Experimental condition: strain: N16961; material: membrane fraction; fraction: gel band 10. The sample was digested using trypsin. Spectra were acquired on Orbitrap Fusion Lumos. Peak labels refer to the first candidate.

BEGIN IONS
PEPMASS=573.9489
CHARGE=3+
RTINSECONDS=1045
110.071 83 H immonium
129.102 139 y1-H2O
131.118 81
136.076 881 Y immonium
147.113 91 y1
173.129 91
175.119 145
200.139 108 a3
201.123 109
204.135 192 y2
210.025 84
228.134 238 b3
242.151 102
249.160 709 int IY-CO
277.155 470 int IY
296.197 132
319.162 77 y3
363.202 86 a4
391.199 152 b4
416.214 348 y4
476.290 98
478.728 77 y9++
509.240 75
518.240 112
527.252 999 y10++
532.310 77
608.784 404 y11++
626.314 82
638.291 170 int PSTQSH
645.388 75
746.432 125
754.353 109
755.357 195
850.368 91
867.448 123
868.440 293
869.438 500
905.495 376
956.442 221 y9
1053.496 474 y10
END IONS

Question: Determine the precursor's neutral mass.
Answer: That works out to 1718.825 Da: (m/z − 1.00728) × 3.

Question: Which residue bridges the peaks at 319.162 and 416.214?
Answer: The peaks are 97.052 apart, matching proline (P) with residue mass 97.053.

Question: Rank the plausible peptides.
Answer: GGIYLYPSTQSHPN(+0.98)GK (prob. 98%)

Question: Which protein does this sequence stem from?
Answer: Fructose-1,6-bisphosphatase class 1 (fbp, Q9KP35), residues 259 to 274.